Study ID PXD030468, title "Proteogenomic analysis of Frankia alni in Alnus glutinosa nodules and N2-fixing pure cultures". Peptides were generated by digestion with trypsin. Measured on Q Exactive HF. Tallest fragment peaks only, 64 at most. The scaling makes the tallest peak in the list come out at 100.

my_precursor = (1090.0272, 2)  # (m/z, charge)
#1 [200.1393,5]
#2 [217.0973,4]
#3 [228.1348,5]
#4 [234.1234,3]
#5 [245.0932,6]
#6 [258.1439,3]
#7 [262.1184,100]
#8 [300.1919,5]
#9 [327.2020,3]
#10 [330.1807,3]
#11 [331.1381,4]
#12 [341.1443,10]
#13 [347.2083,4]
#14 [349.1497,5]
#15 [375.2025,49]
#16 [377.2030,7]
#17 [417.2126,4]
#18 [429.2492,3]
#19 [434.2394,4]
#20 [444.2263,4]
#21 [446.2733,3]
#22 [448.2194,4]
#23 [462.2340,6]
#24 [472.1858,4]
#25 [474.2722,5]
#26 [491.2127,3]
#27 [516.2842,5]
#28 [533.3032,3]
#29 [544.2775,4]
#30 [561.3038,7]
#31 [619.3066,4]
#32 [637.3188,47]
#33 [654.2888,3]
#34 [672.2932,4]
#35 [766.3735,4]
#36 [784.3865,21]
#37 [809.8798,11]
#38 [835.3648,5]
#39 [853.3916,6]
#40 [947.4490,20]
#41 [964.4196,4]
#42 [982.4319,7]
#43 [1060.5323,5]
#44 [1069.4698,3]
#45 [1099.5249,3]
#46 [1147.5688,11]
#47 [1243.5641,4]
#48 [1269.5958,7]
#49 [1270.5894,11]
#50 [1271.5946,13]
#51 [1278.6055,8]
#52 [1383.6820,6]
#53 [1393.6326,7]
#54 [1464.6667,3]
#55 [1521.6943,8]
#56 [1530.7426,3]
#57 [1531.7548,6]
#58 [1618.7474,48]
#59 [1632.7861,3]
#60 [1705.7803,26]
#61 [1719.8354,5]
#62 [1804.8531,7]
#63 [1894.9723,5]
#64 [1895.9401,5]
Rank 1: FNIVSPGADMSIYFPYTEK [99%]
Calculated monoisotopic mass: 2178.0343 Da
Precursor error: +2.5 ppm
Intensity explained: 76%
Bonds covered: 14 of 18
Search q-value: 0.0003
Residues the ladder does not order: F1-N2, P15-Y16, T17-K19
Peak annotations:
377.2030,y3
637.3188,y5
784.3865,y6
947.4490,y7
1060.5323,y8
1147.5688,y9
1278.6055,y10
1393.6326,y11
1464.6667,y12
1521.6943,y13
1618.7474,y14
809.8798,y14²⁺
1705.7803,y15
853.3916,y15²⁺
1804.8531,y16
262.1184,b2
375.2025,b3
474.2722,b4
561.3038,b5
258.1439,y2-H2O
619.3066,y5-H2O
766.3735,y6-H2O
245.0932,b2-NH3
544.2775,b5-NH3
234.1234,a2
347.2083,a3
446.2733,a4
200.1393,internal NI-CO
228.1348,internal NI
300.1919,internal IVS
327.2020,internal NIV
341.1443,internal PGAD
472.1858,internal PGADM
491.2127,internal PYTE